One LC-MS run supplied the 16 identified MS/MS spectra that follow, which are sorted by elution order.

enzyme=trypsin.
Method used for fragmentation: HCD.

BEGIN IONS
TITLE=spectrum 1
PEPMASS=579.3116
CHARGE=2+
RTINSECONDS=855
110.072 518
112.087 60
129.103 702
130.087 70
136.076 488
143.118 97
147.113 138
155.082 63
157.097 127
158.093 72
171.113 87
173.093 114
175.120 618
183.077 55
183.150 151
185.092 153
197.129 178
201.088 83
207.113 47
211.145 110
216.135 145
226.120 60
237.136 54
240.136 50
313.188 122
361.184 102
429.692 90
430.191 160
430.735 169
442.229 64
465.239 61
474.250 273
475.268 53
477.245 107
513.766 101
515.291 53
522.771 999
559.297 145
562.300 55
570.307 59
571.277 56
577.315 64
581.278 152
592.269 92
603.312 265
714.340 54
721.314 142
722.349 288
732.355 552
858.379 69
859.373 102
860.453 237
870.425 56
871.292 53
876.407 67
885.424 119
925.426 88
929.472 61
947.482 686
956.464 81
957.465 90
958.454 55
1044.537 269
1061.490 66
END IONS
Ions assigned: 175.120 = y1, 361.184 = y3, 603.312 = y5, 732.355 = y6, 860.453 = y7, 947.482 = y8, 474.250 = y8^2, 1044.537 = y9, 522.771 = y9^2, 211.145 = b2, 158.093 = y1-NH3, 714.340 = y6-H2O, 929.472 = y8-H2O, 465.239 = y8-H2O^2, 513.766 = y9-H2O^2, 183.150 = a2, 570.307 = prec-H2O^2, 157.097 = int PS-CO, 185.092 = int PS, 216.135 = int SK, 313.188 = int PSK, 442.229 = int PSKE, 571.277 = int PSKEE, 112.087 = imm(R-NH3)
Sequence: IPSKEEIADR
How sure: very strong
Modifications: none
Backbone bonds with an ion: 7 of 9
Neutral mass: 1156.609 Da

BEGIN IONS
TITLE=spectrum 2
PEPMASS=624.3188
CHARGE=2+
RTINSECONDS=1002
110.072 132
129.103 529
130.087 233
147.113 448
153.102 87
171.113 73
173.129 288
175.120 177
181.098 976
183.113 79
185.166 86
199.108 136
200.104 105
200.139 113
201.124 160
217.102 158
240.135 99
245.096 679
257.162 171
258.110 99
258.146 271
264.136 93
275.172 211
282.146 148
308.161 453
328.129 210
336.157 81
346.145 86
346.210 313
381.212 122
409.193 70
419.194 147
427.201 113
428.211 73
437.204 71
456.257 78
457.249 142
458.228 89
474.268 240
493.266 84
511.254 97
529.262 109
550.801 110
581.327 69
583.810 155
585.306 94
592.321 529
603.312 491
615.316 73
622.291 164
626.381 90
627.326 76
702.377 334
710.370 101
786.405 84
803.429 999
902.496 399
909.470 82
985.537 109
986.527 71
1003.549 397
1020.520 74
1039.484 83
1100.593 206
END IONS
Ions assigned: 147.113 = y1, 275.172 = y2, 346.210 = y3, 474.268 = y4, 603.312 = y5, 1003.549 = y9, 1100.593 = y10, 550.801 = y10^2, 245.096 = b2, 129.103 = y1-H2O, 130.087 = y1-NH3, 257.162 = y2-H2O, 258.146 = y2-NH3, 456.257 = y4-H2O, 585.306 = y5-H2O, 985.537 = y9-H2O, 986.527 = y9-NH3, 493.266 = y9-H2O^2, 181.098 = b2-CH4SO, 581.327 = b6-CH4SO, 710.370 = b7-CH4SO, 909.470 = b9-CH4SO, 217.102 = a2, 592.321 = prec-CH4SO^2, 615.316 = prec-H2O^2
Sequence: M(ox)PSVTIEQAQK
How sure: very strong
Modifications: oxidation on M1
Backbone bonds with an ion: 7 of 10
Neutral mass: 1246.623 Da

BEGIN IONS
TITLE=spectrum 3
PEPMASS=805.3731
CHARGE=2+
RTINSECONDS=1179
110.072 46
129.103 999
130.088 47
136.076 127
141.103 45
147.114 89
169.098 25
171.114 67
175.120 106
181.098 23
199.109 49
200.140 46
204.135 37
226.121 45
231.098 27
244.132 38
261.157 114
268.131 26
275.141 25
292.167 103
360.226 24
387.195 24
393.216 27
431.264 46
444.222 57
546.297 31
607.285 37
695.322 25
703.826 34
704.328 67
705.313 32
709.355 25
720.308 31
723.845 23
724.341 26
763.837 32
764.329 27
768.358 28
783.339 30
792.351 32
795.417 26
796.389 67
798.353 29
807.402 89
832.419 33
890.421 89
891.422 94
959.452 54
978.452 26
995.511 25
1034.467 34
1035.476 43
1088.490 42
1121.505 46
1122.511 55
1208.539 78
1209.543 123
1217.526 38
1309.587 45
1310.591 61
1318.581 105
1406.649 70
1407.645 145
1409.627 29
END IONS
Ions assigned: 147.114 = y1, 261.157 = y2, 360.226 = y3, 431.264 = y4, 709.355 = y6, 796.389 = y7, 959.452 = y8, 1088.490 = y9, 1318.581 = y11, 723.845 = y12^2, 292.167 = b2, 393.216 = b3, 129.103 = y1-H2O, 130.088 = y1-NH3, 244.132 = y2-NH3, 275.141 = b2-NH3, 136.076 = imm(Y), 724.341 = y12^2 13C
Sequence: YKTEEYSYDAVNK
How sure: very strong
Modifications: none
Backbone bonds with an ion: 11 of 12
Neutral mass: 1608.732 Da

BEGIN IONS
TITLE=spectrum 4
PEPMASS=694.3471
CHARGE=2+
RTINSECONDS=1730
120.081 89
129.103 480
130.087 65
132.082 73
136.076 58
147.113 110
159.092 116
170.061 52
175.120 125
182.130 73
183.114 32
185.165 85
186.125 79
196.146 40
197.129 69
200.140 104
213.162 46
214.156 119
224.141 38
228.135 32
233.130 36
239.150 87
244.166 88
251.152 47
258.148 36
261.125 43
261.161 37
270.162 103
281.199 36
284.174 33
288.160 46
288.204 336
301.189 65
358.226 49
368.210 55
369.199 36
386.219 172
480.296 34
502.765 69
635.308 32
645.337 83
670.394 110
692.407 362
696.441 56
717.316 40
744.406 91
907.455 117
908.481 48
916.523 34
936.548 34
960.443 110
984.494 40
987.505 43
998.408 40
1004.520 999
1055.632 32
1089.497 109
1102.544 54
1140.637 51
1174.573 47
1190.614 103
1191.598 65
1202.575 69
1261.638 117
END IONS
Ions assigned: 175.120 = y1, 960.443 = y8, 1089.497 = y9, 1202.575 = y10, 186.125 = b2, 281.199 = b3-H2O, 120.081 = imm(F)
Sequence: GKLESTEFSFSR
How sure: strong
Modifications: none
Backbone bonds with an ion: 4 of 11
Neutral mass: 1386.680 Da

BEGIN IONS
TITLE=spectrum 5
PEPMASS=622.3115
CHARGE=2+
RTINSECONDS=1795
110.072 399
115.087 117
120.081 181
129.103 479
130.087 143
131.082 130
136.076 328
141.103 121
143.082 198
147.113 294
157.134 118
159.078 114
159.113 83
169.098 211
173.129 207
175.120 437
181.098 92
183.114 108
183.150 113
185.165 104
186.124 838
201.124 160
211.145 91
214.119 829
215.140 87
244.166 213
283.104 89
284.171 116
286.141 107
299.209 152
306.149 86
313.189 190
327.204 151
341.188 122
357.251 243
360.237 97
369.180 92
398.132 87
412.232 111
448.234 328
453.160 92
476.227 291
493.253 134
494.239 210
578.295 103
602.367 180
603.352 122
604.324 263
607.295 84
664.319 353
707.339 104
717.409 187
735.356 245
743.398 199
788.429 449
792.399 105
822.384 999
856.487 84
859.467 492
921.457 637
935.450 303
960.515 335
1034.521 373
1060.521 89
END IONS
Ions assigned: 147.113 = y1, 357.251 = y3, 743.398 = y7, 856.487 = y8, 159.078 = b2, 129.103 = y1-H2O, 130.087 = y1-NH3, 131.082 = a2
Sequence: ASGGDIEDAAPLK
How sure: strong
Modifications: none
Backbone bonds with an ion: 5 of 12
Neutral mass: 1242.608 Da

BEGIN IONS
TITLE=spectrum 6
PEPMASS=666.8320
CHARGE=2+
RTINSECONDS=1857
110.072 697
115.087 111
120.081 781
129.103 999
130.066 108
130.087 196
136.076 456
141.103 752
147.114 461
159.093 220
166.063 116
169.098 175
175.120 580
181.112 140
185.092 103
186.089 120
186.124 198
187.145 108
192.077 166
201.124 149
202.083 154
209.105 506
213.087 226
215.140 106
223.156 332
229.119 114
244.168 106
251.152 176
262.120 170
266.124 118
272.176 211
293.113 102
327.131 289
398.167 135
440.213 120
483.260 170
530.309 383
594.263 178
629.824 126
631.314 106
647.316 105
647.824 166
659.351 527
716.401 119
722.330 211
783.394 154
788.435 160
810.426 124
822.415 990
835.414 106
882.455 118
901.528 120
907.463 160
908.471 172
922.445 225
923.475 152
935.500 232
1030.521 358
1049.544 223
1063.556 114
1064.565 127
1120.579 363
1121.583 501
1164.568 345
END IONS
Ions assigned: 175.120 = y1, 530.309 = y5, 659.351 = y6, 822.415 = y7, 935.500 = y8, 1049.544 = y9, 1164.568 = y10, 631.314 = y11^2, 169.098 = b2, 398.167 = b4, 141.103 = a2, 327.131 = int PDN, 440.213 = int PDNL, 136.076 = imm(Y)
Sequence: APDNLYEGGLQR
How sure: very strong
Modifications: none
Backbone bonds with an ion: 8 of 11
Neutral mass: 1331.649 Da

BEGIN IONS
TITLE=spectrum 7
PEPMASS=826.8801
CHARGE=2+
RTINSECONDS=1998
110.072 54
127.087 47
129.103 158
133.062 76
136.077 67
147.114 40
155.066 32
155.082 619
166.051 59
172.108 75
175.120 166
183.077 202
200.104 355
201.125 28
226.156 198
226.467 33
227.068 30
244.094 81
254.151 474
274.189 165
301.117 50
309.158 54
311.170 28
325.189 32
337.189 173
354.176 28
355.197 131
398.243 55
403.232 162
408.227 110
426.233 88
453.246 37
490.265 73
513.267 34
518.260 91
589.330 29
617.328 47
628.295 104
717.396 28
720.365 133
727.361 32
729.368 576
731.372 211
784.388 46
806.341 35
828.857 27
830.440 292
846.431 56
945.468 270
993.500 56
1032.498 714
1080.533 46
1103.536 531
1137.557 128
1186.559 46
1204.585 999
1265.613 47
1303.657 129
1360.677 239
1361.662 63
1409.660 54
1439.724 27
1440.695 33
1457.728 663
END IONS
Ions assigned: 175.120 = y1, 403.232 = y3, 490.265 = y4, 589.330 = y5, 717.396 = y6, 846.431 = y7, 993.500 = y8, 1080.533 = y9, 1137.557 = y10, 1265.613 = y11, 1409.660 = y13, 244.094 = b2, 301.117 = b3, 227.068 = b2-NH3
Sequence: DQGSQGSFEQVSVER
How sure: strong
Modifications: none
Backbone bonds with an ion: 12 of 14
Neutral mass: 1651.746 Da

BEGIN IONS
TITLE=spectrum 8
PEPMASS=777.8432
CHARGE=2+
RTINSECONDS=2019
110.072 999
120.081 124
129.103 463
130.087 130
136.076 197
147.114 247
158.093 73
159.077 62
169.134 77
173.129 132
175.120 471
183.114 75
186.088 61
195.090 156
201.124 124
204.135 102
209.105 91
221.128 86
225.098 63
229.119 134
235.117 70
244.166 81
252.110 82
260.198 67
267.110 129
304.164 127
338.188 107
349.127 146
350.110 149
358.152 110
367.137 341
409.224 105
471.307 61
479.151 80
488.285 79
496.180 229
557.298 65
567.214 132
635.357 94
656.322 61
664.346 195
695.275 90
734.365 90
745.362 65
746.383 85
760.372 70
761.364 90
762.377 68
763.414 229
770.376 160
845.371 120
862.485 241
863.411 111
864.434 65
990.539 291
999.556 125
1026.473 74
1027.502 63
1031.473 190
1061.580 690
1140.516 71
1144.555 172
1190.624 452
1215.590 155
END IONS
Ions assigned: 147.114 = y1, 260.198 = y2, 734.365 = y6, 863.411 = y7, 1026.473 = y8, 1140.516 = y9, 229.119 = b2, 129.103 = y1-H2O, 130.087 = y1-NH3, 201.124 = a2, 136.076 = imm(Y)
Sequence: LDADNYETDEELK
How sure: strong
Modifications: none
Backbone bonds with an ion: 7 of 12
Neutral mass: 1553.672 Da

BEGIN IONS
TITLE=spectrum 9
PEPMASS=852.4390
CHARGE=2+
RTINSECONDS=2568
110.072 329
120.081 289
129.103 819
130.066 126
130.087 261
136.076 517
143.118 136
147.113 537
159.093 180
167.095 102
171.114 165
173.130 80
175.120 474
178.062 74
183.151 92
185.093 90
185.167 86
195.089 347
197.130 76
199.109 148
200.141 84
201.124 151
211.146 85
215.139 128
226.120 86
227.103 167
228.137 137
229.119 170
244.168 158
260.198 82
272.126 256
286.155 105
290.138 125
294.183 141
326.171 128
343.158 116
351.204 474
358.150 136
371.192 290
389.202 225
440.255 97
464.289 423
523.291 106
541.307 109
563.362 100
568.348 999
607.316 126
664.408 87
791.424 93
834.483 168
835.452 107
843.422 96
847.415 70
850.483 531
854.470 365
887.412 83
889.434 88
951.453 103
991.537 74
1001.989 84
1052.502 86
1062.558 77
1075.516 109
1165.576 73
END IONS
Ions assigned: 147.113 = y1, 260.198 = y2, 791.424 = y7, 991.537 = y9, 199.109 = b2, 129.103 = y1-H2O, 130.087 = y1-NH3, 294.183 = b3-H2O, 171.114 = a2
Sequence: TPLDSQASLSSEEVIK
How sure: strong
Modifications: none
Backbone bonds with an ion: 5 of 15
Neutral mass: 1702.863 Da

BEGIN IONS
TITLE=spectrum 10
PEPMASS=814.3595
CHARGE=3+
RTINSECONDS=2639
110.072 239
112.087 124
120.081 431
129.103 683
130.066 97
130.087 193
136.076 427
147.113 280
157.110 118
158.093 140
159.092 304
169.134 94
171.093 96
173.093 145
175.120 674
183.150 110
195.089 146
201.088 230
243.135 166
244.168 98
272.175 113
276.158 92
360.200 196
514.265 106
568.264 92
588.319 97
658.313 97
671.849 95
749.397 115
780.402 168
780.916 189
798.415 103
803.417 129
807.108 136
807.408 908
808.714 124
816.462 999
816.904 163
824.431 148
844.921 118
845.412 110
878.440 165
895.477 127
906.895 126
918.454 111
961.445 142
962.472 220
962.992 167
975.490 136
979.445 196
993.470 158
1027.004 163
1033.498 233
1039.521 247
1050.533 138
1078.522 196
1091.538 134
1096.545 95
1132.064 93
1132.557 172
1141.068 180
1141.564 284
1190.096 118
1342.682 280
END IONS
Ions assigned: 147.113 = y1, 276.158 = y2, 568.264 = y4, 906.895 = y15^2, 201.088 = b2, 129.103 = y1-H2O, 130.087 = y1-NH3, 130.066 = y2-NH3^2, 173.093 = a2, 136.076 = imm(Y), 159.092 = imm(W)
Sequence: EALEWLDDNQSAEKEDYEEK
How sure: strong
Modifications: none
Backbone bonds with an ion: 5 of 19
Neutral mass: 2440.057 Da
Further peaks fit a co-eluting peptide: RVEEGSFSSVPLRDEFLENAR (3+), giving 175.120 = y1, 360.200 = y3, 514.265 = b4, 658.313 = b6, 749.397 = y6, 878.440 = y7, 993.470 = y8, 1078.522 = b10

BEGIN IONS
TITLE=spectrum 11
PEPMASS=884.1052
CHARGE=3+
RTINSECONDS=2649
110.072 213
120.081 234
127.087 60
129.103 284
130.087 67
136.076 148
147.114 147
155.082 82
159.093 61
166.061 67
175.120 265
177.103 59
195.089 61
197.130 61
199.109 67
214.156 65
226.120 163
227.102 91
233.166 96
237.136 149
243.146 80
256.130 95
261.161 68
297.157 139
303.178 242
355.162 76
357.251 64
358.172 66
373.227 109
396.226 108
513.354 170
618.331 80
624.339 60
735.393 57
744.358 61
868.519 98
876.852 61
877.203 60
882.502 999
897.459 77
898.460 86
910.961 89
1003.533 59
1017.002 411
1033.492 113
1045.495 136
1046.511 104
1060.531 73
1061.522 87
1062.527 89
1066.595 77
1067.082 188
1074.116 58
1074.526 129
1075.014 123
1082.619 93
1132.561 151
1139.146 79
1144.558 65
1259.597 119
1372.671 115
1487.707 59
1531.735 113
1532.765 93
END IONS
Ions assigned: 175.120 = y1, 303.178 = y2, 1046.511 = y8, 910.961 = y15^2, 1017.002 = y17^2, 1074.526 = y18^2, 261.161 = b2, 618.331 = b5, 1531.735 = y12-H2O, 233.166 = a2, 358.172 = int NKD, 120.081 = imm(F)
Sequence: LFNKDPDASIQFVENRPFNDQR
How sure: strong
Modifications: none
Backbone bonds with an ion: 7 of 21
Neutral mass: 2649.294 Da

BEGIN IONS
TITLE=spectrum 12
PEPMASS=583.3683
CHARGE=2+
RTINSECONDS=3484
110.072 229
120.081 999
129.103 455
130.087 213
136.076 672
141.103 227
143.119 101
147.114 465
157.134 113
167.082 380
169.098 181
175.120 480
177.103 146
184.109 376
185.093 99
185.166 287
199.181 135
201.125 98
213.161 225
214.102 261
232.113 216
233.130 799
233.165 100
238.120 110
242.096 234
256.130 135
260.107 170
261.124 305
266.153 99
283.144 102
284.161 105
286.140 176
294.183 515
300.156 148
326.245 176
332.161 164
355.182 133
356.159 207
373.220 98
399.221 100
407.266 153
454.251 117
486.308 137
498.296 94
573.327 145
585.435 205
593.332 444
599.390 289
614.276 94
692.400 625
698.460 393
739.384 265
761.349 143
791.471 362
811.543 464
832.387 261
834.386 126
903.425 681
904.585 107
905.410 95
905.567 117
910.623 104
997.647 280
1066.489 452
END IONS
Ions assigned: 175.120 = y1, 373.220 = y3, 486.308 = y4, 599.390 = y5, 698.460 = y6, 811.543 = y7, 997.647 = y9, 169.098 = b2, 256.130 = b3, 238.120 = b3-H2O, 141.103 = a2
Sequence: APSVLVLLPTR
How sure: very strong
Modifications: none
Backbone bonds with an ion: 8 of 10
Neutral mass: 1164.722 Da

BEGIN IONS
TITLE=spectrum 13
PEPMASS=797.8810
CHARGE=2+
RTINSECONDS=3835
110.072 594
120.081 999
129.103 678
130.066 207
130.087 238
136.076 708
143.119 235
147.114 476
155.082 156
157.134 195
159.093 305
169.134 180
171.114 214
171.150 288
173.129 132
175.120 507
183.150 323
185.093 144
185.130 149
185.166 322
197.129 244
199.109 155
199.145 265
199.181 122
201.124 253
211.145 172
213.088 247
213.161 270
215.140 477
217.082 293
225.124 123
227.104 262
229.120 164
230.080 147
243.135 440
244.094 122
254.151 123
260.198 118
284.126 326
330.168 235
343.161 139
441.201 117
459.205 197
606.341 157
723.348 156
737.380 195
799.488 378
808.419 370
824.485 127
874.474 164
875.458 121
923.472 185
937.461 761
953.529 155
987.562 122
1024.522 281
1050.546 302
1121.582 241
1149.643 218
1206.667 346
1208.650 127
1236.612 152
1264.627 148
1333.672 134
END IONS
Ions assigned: 175.120 = y1, 606.341 = y5, 737.380 = y6, 808.419 = y7, 937.461 = y8, 1050.546 = y9, 1121.582 = y10, 1236.612 = y11, 1333.672 = y12, 244.094 = b3-H2O, 284.126 = int PDA, 120.081 = imm(F)
Sequence: SSSPDAIEAMFNAVR
How sure: very strong
Modifications: none
Backbone bonds with an ion: 9 of 14
Neutral mass: 1593.747 Da

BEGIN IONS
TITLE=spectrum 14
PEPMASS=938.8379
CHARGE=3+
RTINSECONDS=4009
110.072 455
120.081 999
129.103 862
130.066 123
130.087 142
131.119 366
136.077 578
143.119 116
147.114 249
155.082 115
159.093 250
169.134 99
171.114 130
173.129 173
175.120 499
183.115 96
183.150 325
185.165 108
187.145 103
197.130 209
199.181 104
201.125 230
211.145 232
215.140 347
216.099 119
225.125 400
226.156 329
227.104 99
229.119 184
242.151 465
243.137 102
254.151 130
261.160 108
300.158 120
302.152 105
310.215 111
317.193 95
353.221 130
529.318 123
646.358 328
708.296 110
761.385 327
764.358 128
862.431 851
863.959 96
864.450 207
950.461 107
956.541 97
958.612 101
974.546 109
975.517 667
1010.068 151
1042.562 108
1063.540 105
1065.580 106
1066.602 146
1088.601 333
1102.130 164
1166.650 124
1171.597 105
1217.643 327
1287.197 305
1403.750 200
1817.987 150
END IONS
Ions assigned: 175.120 = y1, 317.193 = y3, 646.358 = y6, 761.385 = y7, 862.431 = y8, 975.517 = y9, 1088.601 = y10, 1217.643 = y11, 1403.750 = y13, 1817.987 = y17, 1065.580 = y20^2, 1287.197 = y25^2, 242.151 = b2, 863.959 = b17^2, 225.125 = b2-NH3, 155.082 = int PG, 173.129 = int TV-CO, 183.115 = int TV-H2O, 187.145 = int LT-CO, 197.130 = int LT-H2O, 201.125 = int TV, 215.140 = int LT, 216.099 = int GGT, 226.156 = int PK, 229.119 = int VE, 243.137 = int EI, 261.160 = int FI, 300.158 = int VEA, 302.152 = int PGF, 120.081 = imm(F)
Sequence: LQGGTVESPKPGFISVEILTDTVEAAR
How sure: strong
Modifications: none
Backbone bonds with an ion: 12 of 26
Neutral mass: 2813.492 Da

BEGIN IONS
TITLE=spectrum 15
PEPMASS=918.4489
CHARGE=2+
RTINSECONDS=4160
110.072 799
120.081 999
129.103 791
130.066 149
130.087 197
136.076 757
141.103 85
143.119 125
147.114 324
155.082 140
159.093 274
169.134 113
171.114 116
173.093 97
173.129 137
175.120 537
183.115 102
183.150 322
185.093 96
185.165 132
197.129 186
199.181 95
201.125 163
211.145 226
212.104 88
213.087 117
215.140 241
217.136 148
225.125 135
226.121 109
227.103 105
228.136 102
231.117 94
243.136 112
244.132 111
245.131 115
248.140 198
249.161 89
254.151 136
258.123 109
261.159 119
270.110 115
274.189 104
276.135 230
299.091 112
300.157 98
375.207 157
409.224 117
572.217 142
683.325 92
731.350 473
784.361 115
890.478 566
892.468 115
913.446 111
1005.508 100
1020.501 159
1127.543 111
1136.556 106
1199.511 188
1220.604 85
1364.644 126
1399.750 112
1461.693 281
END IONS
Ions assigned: 175.120 = y1, 409.224 = y3, 890.478 = y8, 1005.508 = y9, 1136.556 = y10, 1364.644 = y12, 1461.693 = y13, 731.350 = y13^2, 276.135 = b2, 375.207 = b3, 258.123 = b2-H2O, 683.325 = b6-NH3, 248.140 = a2, 120.081 = imm(F), 136.076 = imm(Y)
Sequence: QFVPPMMDPVLGDYAR
How sure: very strong
Modifications: none
Backbone bonds with an ion: 8 of 15
Neutral mass: 1834.883 Da

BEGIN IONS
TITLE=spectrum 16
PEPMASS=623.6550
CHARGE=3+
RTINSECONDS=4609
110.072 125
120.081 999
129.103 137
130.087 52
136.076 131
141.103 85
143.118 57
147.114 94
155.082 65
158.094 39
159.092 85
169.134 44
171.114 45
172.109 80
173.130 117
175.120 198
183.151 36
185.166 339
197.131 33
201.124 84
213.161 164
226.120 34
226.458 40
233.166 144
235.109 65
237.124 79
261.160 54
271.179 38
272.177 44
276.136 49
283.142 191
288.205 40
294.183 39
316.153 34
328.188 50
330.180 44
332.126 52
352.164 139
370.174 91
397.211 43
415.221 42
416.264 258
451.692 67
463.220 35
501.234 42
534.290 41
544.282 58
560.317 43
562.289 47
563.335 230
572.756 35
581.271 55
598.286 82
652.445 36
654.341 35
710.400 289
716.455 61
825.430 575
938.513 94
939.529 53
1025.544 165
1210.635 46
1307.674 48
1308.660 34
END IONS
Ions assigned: 175.120 = y1, 288.205 = y2, 416.264 = y4, 563.335 = y5, 710.400 = y6, 825.430 = y7, 938.513 = y8, 1025.544 = y9, 1210.635 = y11, 1307.674 = y12, 654.341 = y12^2, 213.161 = b2, 328.188 = b3, 415.221 = b4, 562.289 = b5, 158.094 = y1-NH3, 271.179 = y2-NH3, 397.211 = b4-H2O, 544.282 = b5-H2O, 185.166 = a2, 155.082 = int PG, 173.130 = int SI-CO, 201.124 = int SI, 235.109 = int SF, 276.136 = int FGA, 283.142 = int PGQ, 316.153 = int SID, 370.174 = int PGQS, 463.220 = int SIDF, 598.286 = int PGQSID, 120.081 = imm(F)
Sequence: IVDSFPGQSIDFFGALR
How sure: very strong
Modifications: none
Backbone bonds with an ion: 13 of 16
Neutral mass: 1867.943 Da